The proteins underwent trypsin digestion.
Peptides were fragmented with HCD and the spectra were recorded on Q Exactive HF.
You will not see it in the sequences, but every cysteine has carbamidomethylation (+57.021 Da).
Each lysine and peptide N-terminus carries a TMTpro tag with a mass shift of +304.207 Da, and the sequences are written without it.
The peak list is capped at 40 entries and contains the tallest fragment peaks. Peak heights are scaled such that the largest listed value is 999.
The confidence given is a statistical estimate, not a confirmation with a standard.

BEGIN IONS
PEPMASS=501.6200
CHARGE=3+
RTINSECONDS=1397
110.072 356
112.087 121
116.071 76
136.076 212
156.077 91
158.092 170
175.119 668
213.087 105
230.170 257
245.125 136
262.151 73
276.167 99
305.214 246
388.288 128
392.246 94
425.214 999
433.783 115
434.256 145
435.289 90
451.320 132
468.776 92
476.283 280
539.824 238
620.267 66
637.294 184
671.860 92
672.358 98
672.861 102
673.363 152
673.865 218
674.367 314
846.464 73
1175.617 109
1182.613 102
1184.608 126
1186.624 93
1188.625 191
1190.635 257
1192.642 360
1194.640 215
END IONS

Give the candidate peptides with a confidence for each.
1. EKPDYSR, 99%

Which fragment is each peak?
R-17 immonium at 112.087, Y immonium at 136.076, y1-17 at 158.092, y1 at 175.119, y2-17 at 245.125, y2 at 262.151, cleaved tag at 305.214, y3 at 425.214, b2(2+) at 433.783, b1 at 434.256, b4(2+) at 539.824, y5-17 at 620.267, y5 at 637.294

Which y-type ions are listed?
y1, y2, y3 and y5.

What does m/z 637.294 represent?
Assignment for m/z 637.294: y5, i.e. the last 5 residues (PDYSR), charge 1+.

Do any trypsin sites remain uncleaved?
Count: 0.